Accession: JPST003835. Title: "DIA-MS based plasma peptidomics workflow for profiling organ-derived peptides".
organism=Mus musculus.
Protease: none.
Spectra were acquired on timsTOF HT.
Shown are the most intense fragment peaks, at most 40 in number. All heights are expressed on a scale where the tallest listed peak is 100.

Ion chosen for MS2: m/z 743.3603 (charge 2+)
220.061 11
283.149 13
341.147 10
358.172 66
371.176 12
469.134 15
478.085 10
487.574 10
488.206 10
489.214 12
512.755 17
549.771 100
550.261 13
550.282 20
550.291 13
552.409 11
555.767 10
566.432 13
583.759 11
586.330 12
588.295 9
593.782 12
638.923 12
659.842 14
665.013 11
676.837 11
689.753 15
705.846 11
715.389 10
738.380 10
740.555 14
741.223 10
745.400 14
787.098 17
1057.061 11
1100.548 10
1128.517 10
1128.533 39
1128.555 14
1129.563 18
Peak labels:
358.172	y4
549.771	y11++
1128.533	b10
705.846	b13++ +PGQ
341.147	y4-NH3
555.767	b10-H2O++
1100.548	a10
Matches: {"(pyro)-QLYPSGQRSQPGQG": "60%"}
Measured neutral mass: 1484.706 Da